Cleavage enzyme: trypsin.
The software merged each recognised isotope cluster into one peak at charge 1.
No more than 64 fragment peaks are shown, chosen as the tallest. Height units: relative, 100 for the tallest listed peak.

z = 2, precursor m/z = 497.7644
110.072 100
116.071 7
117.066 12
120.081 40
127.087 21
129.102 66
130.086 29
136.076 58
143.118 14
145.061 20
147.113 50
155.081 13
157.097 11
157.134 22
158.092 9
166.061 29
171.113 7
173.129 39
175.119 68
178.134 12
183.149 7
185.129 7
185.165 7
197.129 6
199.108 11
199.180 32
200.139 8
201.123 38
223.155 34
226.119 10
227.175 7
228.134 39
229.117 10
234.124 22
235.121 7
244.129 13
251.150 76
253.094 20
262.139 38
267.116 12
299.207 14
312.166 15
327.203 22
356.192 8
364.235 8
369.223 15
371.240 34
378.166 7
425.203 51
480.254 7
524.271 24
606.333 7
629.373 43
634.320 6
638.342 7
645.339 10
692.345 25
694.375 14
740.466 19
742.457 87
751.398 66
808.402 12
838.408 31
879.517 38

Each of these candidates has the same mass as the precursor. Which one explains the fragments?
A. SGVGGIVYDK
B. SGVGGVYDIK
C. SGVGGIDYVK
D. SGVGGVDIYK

Choose A, SGVGGIVYDK. Matched b and y fragment ions: 8 for A, 5 for B, 6 for C and 5 for D.

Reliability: 99%
Interpreted peaks:
ion	m/z
y1 +K	147.11
y2 +D	262.14
y3 +Y	425.20
y4 +V	524.27
y6 +GI	694.38
y7 +G	751.40
b2 +SG	145.06
b3 +V	244.13
y1-18	129.10
y1-17	130.09
b3-18	226.12
a2	117.07
internal GGI	228.13
internal VGGI	327.20
internal VYD	378.17
Y immonium	136.08